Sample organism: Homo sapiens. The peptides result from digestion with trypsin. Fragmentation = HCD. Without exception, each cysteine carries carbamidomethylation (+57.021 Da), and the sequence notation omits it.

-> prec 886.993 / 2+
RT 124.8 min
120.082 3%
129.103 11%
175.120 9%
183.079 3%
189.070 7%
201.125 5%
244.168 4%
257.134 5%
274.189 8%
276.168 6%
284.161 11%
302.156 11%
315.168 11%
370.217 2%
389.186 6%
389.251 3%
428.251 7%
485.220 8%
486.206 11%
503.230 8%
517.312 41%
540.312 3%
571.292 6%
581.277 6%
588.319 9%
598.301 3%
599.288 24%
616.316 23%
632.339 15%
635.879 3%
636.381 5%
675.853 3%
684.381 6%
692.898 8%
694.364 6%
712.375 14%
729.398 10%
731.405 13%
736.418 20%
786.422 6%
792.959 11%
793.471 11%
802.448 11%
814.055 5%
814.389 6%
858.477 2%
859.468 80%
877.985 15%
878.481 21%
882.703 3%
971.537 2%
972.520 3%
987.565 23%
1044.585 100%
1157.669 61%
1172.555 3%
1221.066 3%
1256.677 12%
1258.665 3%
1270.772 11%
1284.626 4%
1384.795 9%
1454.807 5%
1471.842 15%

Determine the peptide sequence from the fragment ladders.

Charge 2+ and m/z 886.993 put the neutral mass of the precursor at 1771.971 Da.

Reading the y ions from the C-terminus, with water plus a proton (19.018) as the start:
y1 175.120: +156.102 = R
y2 276.168: +101.048 = T
y3 389.251: +113.083 = L/I
y4 517.312: +128.061 = Q
y5 632.339: +115.027 = D
y6 731.405: +99.066 = V
y7 802.448: +71.043 = A
y8 859.468: +57.020 = G
y9 987.565: +128.097 = K
y10 1044.585: +57.020 = G
y11 1157.669: +113.084 = L/I
y13 1384.795: +227.126 = a gap (could be A + R, or L/I + N, or Q + V, in either order)
y14 1471.842: +87.047 = S
Last y ion to whole peptide (MH+): 301.14 = an unresolved gap

Starting from a proton (1.007), the b series reads from the N-terminus:
b2 189.070: +188.063 = a gap (could be G + M, or S + T, in either order)
b3 302.156: +113.086 = L/I
b4 389.186: +87.030 = S
b5 503.230: +114.044 = N
b6 616.316: +113.086 = L/I
b7 729.398: +113.082 = L/I
b8 786.422: +57.024 = G
b10 971.537: +185.115 = a gap (could be G + K, in either order)
b? 1256.677: +285.140 = a gap (could be E + R, or V + W, in either order)

Putting the steps together: [188.063 Da]LSNLLGKGAVDQLTR. This is not a full sequence. L = Leu or Ile.

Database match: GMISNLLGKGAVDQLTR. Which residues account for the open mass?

GM accounts for the 188.063 gap (calc. 188.062).
Its calculated mass is 1771.961 Da, and the precursor gives 1771.971.

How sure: 99%
Assignments: 175.120 -> y1 | 189.070 -> b2 | 201.125 -> internal IS | 276.168 -> y2 | 302.156 -> b3 | 315.168 -> internal ISN | 389.186 -> b4 | 389.251 -> y3 | 428.251 -> internal ISNL | 485.220 -> b5-H2O | 486.206 -> b5-NH3 | 503.230 -> b5 | 517.312 -> y4 | 588.319 -> a6 | 598.301 -> b6-H2O | 599.288 -> b6-NH3 | 616.316 -> b6 | 632.339 -> y5 | 635.879 -> y12++ | 684.381 -> y13-NH3++ | 692.898 -> y13++ | 712.375 -> b7-NH3 | 729.398 -> b7 | 731.405 -> y6 | 736.418 -> y14++ | 786.422 -> b8 | 792.959 -> y15++ | 802.448 -> y7 | 858.477 -> y16++ | 859.468 -> y8 | 877.985 -> parent-H2O++ | 878.481 -> parent-NH3++ | 971.537 -> b10 | 987.565 -> y9 | 1044.585 -> y10 | 1157.669 -> y11 | 1256.677 -> b13 | 1384.795 -> y13 | 1454.807 -> y14-NH3 | 1471.842 -> y14